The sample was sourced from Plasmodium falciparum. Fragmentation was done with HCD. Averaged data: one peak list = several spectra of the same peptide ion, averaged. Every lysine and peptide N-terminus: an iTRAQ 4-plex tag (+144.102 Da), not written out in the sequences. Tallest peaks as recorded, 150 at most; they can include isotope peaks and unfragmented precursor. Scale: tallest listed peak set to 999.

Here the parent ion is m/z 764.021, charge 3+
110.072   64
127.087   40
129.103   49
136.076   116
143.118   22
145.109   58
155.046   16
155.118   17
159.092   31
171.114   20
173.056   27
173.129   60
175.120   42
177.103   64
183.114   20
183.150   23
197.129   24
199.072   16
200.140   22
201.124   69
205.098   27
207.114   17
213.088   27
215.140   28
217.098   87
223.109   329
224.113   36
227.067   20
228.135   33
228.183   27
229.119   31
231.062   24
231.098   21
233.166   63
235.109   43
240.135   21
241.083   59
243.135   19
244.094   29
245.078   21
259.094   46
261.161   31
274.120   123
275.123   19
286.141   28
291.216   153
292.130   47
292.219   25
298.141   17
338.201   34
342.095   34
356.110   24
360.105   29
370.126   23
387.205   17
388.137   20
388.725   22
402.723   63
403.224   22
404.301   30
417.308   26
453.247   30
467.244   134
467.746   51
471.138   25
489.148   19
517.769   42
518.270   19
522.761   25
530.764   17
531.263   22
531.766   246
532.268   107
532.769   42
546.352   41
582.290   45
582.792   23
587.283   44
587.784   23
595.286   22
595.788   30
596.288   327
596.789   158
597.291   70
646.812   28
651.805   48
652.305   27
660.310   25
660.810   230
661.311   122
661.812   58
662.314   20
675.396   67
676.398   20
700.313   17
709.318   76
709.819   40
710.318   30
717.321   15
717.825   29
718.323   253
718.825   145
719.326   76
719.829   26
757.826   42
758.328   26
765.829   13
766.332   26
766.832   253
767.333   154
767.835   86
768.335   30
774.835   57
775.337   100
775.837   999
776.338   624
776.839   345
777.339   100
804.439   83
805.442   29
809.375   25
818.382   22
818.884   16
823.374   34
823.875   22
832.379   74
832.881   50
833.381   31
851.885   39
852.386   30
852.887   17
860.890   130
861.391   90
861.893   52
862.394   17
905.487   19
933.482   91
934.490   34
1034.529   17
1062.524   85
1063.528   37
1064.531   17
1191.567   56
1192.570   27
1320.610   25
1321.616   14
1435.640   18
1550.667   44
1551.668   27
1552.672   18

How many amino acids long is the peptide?
A total of 17 residues.

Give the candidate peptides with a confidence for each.
KEEEEEEEDDLGFSLFG
ID confidence: 99%

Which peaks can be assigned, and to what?
143.118 is internal LG-CO, 145.109 is whole tag, 171.114 is internal LG, 173.129 is internal SL-CO, 183.114 is internal SL-H2O, 201.124 is internal SL, 205.098 is y2-H2O, 207.114 is internal FS-CO, 217.098 is internal FS-H2O, 223.109 is y2, 224.113 is y2 iso1, 227.067 is internal ED-H2O, 229.119 is internal DL, 231.062 is internal DD, 231.098 is internal EE-CO, 233.166 is internal LF-CO, 235.109 is internal FS, 241.083 is internal EE-H2O, 245.078 is internal ED, 259.094 is internal EE, 261.161 is internal LF, 274.120 is internal GFS-H2O, 275.123 is internal GFS-H2O iso1, 286.141 is internal DLG, 292.130 is internal GFS, 338.201 is b3++, 342.095 is internal EDD-H2O, 360.105 is internal EDD, 370.126 is internal EEE-H2O, 388.137 is internal EEE, 402.723 is b4++, 403.224 is b4++ iso1, 417.308 is b1, 467.244 is b5++, 467.746 is b5++ iso1, 489.148 is internal EEDD, 522.761 is b6-H2O++, 531.766 is b6++, 532.268 is b6++ iso1, 532.769 is b6++ iso2, 546.352 is b2, 587.283 is b7-H2O++, 587.784 is b7-H2O++ iso1, 596.288 is b7++, 596.789 is b7++ iso1, 597.291 is b7++ iso2, 651.805 is b8-H2O++, 652.305 is b8-H2O++ iso1, 660.810 is b8++, 661.311 is b8++ iso1, 661.812 is b8++ iso2, 662.314 is b8++ iso3, 675.396 is b3, 676.398 is b3 iso1, 709.318 is b9-H2O++, 709.819 is b9-H2O++ iso1, 710.318 is b9-H2O++ iso2, 718.323 is b9++, 718.825 is b9++ iso1, 719.326 is b9++ iso2, 719.829 is b9++ iso3, 766.832 is b10-H2O++, 767.333 is b10-H2O++ iso1, 767.835 is b10-H2O++ iso2, 768.335 is b10-H2O++ iso3, 775.837 is b10++, 776.338 is b10++ iso1, 776.839 is b10++ iso2, 777.339 is b10++ iso3, 804.439 is b4, 805.442 is b4 iso1, 823.374 is b11-H2O++, 823.875 is b11-H2O++ iso1, 832.379 is b11++, 832.881 is b11++ iso1, 833.381 is b11++ iso2, 851.885 is b12-H2O++, 852.386 is b12-H2O++ iso1, 852.887 is b12-H2O++ iso2, 860.890 is b12++, 861.391 is b12++ iso1, 861.893 is b12++ iso2, 862.394 is b12++ iso3, 905.487 is a5, 933.482 is b5, 934.490 is b5 iso1, 1034.529 is a6, 1062.524 is b6, 1063.528 is b6 iso1, 1064.531 is b6 iso2, 1191.567 is b7, 1192.570 is b7 iso1, 1320.610 is b8, 1321.616 is b8 iso1, 1435.640 is b9, 1550.667 is b10, 1551.668 is b10 iso1, 1552.672 is b10 iso2

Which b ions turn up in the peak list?
b1, b2, b3, b4, b5, b6, b7, b8, b9, b10, b11 and b12.

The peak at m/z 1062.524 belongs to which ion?
m/z 1062.524 corresponds to b6, i.e. the first 6 residues (KEEEEE), charge 1+.